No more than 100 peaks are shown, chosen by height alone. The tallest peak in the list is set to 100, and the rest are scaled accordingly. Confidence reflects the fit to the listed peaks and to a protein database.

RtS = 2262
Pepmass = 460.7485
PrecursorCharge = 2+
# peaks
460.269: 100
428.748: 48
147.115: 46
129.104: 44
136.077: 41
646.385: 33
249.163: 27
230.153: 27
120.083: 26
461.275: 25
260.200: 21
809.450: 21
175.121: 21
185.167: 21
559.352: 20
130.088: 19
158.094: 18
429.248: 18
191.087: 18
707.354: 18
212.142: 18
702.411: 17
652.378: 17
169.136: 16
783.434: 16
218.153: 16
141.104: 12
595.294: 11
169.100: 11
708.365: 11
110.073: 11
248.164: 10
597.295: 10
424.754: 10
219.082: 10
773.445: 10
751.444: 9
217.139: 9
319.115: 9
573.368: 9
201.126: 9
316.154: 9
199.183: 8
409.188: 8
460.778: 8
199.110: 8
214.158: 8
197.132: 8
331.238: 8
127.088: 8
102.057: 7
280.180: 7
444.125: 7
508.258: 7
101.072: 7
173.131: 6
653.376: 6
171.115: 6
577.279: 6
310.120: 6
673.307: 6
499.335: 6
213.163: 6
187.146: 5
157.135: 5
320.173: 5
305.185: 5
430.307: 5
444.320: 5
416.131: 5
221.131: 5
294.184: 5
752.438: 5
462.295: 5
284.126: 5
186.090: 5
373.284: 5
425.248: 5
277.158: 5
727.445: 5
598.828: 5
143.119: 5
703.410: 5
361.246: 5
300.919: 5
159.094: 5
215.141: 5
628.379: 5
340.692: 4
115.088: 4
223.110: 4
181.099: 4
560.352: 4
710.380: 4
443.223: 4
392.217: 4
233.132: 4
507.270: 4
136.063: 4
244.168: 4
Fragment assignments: 147.12 y1 +K, 260.20 y2 +L, 373.28 y3 +L, 444.32 y4 +A, 573.37 y5 +E, 702.41 y6 +E, 773.45 y7 +A, 219.08 b2 +M[Oxidation]A, 129.10 y1-H2O, 130.09 y1-NH3, 284.13 b3-CH4SO, 597.30 b6-CH4SO, 710.38 b7-CH4SO, 191.09 a2, 428.75 p-CH4SO++, 102.06 imm E, 429.25 p-CH4SO++ isotope, 703.41 y6 isotope
Top candidate: M[Oxidation]AEEALLK, probability 99%
Modifications: oxidation on M1; Bonds covered: 7 of 7; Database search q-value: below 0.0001; Precursor neutral mass: 919.482 Da

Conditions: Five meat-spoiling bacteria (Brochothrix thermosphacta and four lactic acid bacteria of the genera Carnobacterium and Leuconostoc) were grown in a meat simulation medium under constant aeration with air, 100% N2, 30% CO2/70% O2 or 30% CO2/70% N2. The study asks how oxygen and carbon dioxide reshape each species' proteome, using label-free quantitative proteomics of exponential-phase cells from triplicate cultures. The sample: material: bacterial cells; medium: meat simulation medium; time: exponential growth phase. Protease: trypsin. Tandem mass spectra were obtained on Q Exactive HF-X by means of HCD fragmentation.